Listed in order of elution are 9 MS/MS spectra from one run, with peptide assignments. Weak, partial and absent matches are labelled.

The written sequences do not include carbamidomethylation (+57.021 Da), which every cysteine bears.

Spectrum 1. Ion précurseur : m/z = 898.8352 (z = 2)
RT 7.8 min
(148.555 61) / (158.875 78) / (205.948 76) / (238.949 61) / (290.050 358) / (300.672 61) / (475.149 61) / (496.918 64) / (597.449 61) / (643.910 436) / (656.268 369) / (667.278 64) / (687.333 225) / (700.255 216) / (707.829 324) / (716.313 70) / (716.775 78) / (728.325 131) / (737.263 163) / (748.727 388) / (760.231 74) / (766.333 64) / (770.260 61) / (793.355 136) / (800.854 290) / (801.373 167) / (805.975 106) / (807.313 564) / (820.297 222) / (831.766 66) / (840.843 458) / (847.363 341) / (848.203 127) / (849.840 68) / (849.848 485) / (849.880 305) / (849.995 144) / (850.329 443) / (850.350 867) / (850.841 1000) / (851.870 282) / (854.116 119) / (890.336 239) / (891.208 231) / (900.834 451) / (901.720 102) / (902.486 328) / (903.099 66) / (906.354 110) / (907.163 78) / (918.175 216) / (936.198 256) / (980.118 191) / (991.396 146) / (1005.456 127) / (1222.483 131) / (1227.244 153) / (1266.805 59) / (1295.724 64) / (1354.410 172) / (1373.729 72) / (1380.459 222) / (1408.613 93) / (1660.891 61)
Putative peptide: SVAGKEDNT(ph)DT(ph)DQEK
Match probability: 0.90
Calculated monoisotopic mass: 1795.6550 Da
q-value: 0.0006
Annotated peaks: b7 (687.333); y5 (700.255); y12 2+ (770.260); b8 (801.373); parent-H3PO4 2+ (849.848); y10 (1354.410)

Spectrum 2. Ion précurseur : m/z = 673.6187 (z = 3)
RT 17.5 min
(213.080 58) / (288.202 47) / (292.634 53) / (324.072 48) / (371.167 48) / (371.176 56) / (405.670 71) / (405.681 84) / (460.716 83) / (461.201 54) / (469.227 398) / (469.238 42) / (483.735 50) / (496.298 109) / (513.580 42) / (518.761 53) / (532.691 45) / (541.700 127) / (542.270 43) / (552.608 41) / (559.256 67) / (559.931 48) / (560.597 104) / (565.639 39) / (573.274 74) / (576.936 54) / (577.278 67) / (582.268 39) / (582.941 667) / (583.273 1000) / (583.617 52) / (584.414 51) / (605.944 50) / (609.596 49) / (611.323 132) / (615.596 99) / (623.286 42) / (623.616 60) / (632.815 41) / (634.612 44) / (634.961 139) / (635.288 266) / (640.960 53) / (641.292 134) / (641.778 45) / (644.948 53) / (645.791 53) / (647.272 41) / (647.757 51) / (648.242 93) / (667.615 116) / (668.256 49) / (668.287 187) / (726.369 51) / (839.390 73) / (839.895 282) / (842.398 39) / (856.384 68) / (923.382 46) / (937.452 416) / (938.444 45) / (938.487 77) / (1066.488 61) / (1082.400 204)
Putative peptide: SSS(ph)PCRTPEPDNDAHLR
Match probability: 0.50
Not ruled out: S(ph)SSPCRTPEPDNDAHLR [0.20]; SS(ph)SPCRTPEPDNDAHLR [0.15]
The fragments leave the site open.
Annotated peaks (top candidate): y2 (288.202); y8-NH3 2+ (460.716); y8 2+ (469.227); y4 (496.298); b9-H2O 2+ (532.691); b9 2+ (541.700); y14 3+ (559.931); y10-H2O 2+ (573.274); y5 (611.323); y15 3+ (615.596); parent-H3PO4 3+ (640.960); parent-H2O 3+ (667.615); y14 2+ (839.390); y8 (937.452); y9 (1066.488); b9 (1082.400)

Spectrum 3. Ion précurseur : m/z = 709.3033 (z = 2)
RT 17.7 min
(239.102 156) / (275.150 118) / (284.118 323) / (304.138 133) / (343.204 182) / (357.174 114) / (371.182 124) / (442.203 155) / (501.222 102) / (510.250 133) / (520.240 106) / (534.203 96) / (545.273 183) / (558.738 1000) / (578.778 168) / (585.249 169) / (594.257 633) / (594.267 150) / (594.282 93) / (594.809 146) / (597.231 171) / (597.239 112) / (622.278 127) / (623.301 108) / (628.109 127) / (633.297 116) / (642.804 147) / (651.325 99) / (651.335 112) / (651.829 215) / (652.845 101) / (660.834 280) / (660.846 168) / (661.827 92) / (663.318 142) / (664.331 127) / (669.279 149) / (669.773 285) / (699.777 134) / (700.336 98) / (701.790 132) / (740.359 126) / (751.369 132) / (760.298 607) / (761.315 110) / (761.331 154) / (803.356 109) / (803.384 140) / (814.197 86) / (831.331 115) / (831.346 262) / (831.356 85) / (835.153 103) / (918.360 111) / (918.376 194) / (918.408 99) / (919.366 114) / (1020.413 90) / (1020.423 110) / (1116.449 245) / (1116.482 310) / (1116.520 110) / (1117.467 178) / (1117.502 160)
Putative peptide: ETAPTSAYSS(ph)PAR
Match probability: 0.90
Not ruled out: ETAPTSAYS(ph)SPAR [0.10]
The fragments leave the site open.
Calculated monoisotopic mass: 1416.5922 Da
Annotated peaks (top candidate): y3 (343.204); int(APTS) (357.174); int(PTSAY) (520.240); y11-H3PO4 2+ (545.273); y10 2+ (558.738); y11-H2O 2+ (585.249); y11 2+ (594.257); y5 (597.239); y6 (760.298); b8-H2O (803.356); y7 (831.346); y8 (918.376); y10 (1116.482)

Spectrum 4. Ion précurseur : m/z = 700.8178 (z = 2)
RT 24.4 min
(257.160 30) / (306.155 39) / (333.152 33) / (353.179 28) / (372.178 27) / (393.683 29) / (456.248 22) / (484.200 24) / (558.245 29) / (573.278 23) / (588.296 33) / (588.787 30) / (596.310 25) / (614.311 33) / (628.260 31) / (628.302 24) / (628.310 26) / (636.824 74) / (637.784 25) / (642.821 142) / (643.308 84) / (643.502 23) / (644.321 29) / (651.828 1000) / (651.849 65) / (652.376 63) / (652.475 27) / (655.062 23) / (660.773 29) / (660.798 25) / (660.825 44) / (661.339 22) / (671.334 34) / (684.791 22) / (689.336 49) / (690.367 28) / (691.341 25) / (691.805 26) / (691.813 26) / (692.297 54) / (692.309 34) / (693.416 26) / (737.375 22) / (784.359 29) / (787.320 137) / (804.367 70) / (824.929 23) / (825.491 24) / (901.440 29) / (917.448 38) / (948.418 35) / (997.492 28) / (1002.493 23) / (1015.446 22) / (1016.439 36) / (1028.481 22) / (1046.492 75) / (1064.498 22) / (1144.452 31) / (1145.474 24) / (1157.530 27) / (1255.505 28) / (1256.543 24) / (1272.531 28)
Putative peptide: KQELDLNSS(ph)MR
Match probability: 0.55
Not ruled out: KQELDLNS(ph)SMR [0.45]
The fragments leave the site open.
Annotated peaks (top candidate): b2 (257.160); y2 (306.155); b5-H2O (596.310); b5 (614.311); y10-NH3 2+ (628.260); parent-H3PO4 2+ (651.828); y6-H3PO4 (689.336); parent-H2O 2+ (691.813); parent-NH3 2+ (692.297); parent-H2O 2+ iso1 (692.309); y6 (787.320); y7-H3PO4 (804.367); y8-H3PO4 (917.448); b9-H3PO4 (997.492); y8 (1015.446); y9-H3PO4 (1046.492); y9 (1144.452); y10-NH3 (1255.505); y10 (1272.531)

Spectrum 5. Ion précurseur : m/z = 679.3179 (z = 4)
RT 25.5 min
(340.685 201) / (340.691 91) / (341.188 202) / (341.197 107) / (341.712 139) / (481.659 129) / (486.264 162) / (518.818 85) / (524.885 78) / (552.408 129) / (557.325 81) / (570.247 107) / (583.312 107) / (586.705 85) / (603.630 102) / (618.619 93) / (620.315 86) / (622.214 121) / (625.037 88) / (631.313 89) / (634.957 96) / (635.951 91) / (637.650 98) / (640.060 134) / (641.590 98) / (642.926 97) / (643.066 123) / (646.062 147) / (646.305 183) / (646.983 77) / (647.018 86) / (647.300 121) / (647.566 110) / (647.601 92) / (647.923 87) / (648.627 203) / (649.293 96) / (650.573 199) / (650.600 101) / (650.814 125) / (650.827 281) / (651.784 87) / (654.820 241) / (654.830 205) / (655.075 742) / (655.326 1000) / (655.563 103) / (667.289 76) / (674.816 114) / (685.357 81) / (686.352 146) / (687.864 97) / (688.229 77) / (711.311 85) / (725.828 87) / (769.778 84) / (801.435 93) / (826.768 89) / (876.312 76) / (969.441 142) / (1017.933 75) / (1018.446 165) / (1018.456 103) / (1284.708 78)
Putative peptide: SS(ph)PKT(ph)PPRRPVPVADCEPPPVDR
Match probability: 0.45
Not ruled out: S(ph)S(ph)PKTPPRRPVPVADCEPPPVDR [0.25]; S(ph)SPKT(ph)PPRRPVPVADCEPPPVDR [0.15]
The fragments leave the site open.
Annotated peaks (top candidate): y6 2+ (340.691); y4 (486.264); y5 (583.312); b16 3+ (635.951); parent-H3PO4 4+ (654.820); parent-H2O 4+ (674.816); y18 3+ (685.357); b18 3+ (711.311); y8 (969.441); b17 2+ (1017.933)

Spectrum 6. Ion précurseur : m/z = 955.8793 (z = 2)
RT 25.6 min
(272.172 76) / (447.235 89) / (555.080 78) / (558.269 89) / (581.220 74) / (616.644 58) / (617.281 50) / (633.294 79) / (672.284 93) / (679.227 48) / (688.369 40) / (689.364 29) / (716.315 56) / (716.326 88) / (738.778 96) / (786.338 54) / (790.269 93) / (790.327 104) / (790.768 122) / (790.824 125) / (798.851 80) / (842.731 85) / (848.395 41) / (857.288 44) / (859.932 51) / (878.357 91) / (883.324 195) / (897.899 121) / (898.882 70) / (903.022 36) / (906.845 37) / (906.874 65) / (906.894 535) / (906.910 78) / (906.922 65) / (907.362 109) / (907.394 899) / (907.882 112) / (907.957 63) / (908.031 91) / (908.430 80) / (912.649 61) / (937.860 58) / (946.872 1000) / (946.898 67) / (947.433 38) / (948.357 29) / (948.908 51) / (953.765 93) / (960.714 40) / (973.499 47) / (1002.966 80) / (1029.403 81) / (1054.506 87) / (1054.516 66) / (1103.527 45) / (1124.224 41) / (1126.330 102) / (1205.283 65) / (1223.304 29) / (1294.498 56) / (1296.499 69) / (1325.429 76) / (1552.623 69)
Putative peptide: ESDLGDVS(ph)EEHGEWNK
Match probability: 0.99
Calculated monoisotopic mass: 1909.7367 Da
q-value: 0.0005
Annotated peaks: y3 (447.235); y4-H2O (558.269); y5 (633.294); b7 (716.315); y13 2+ (790.327); y13 2+ iso1 (790.824); y14-H3PO4 2+ (798.851); b8 (883.324); parent-H3PO4 2+ (906.894); parent-H2O 2+ (946.872); y10 (1294.498); b14-H3PO4 (1552.623)

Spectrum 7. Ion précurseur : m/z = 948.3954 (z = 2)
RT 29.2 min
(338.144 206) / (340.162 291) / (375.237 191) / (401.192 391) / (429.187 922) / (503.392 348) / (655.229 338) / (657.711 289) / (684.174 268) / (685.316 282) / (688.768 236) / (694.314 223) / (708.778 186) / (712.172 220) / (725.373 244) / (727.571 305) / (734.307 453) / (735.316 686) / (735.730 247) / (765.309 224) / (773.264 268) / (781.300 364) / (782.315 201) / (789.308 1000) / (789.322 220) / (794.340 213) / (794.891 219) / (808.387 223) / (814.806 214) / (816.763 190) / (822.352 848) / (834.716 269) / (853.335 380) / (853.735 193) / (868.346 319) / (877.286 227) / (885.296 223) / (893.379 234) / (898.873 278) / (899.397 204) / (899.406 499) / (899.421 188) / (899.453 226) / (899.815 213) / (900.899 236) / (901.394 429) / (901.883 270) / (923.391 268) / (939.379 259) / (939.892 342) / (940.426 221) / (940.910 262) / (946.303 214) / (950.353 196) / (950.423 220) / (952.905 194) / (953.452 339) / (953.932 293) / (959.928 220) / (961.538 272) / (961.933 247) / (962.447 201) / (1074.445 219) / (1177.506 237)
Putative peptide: AGNWPGS(ph)PQVSGPS(ph)PAAR
Match probability: 0.60
Annotated peaks: a4 (401.192); b4 (429.187); y14-H3PO4 2+ (685.316); y14 2+ (734.307); y7 (735.316); y8 (822.352); parent-H3PO4 2+ (899.406); parent-H2O 2+ (939.379); parent-NH3 2+ (939.892); b10 (1074.445)

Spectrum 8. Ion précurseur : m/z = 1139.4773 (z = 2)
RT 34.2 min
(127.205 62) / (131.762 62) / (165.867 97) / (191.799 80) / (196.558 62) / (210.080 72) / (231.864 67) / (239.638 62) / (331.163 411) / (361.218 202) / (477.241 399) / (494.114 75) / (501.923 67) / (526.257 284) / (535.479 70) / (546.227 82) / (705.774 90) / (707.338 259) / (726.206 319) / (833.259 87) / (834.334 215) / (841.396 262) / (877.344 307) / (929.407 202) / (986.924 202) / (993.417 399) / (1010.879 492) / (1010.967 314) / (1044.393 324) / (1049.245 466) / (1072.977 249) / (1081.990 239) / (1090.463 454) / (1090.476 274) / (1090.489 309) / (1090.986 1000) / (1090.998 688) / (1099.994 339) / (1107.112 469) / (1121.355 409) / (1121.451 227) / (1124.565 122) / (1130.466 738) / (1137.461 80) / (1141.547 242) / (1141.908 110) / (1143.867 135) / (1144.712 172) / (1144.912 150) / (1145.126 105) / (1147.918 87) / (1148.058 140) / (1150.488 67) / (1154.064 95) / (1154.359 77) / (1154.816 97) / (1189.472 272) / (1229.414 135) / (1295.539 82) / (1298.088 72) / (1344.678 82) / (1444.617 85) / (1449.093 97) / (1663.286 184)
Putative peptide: S(ph)LSEIHSPNIQDS(ph)SFDSVR
Match probability: 0.35
Not ruled out: S(ph)LSEIHSPNIQDSS(ph)FDSVR [0.15]
The fragments leave the site open.
Annotated peaks (top candidate): y3 (361.218); b7 (834.334); y7 (877.344); parent-H3PO4 2+ (1090.489); parent-H3PO4 2+ iso1 (1090.998); parent-H2O 2+ (1130.466); y12 (1444.617)

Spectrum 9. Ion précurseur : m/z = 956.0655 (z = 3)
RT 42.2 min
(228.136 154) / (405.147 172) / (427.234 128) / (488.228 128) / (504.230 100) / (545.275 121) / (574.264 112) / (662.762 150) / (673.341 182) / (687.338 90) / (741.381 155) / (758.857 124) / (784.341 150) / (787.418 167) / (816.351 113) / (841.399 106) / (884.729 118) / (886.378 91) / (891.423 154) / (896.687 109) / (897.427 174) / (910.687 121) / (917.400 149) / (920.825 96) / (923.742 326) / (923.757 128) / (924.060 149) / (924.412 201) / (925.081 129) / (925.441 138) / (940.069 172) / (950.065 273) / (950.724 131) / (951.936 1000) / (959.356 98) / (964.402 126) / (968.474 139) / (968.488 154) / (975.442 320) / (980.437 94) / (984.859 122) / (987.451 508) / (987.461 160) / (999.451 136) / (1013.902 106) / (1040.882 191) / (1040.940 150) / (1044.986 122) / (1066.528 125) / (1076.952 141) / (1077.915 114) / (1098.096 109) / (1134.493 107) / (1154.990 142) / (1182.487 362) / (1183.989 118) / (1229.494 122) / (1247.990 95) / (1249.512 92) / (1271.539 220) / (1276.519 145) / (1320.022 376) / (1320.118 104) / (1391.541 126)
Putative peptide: VQSGMGLILQGYES(ph)GS(ph)EEEGEIHEK
Match probability: 0.50
Not ruled out: VQSGMGLILQGY(ph)ESGS(ph)EEEGEIHEK [0.20]; VQSGMGLILQGY(ph)ES(ph)GSEEEGEIHEK [0.20]
The fragments leave the site open.
Annotated peaks (top candidate): b2 (228.136); b7 (673.341); y7 (841.399); parent-H2O 3+ (950.065); y17 2+ (1040.882); y20 2+ (1182.487); y21 2+ (1247.990); y22 2+ (1276.519); y23 2+ (1320.022)

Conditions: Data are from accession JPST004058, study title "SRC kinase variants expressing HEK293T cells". Taxonomy: Homo sapiens. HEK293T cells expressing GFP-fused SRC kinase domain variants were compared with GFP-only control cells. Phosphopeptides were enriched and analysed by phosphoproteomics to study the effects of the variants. Experimental condition: strain: HEK293T; material: cell lysate; extract: TiO2 phosphopeptide enrichment; genotype: GFP only (control). Peptides were generated by digestion with trypsin.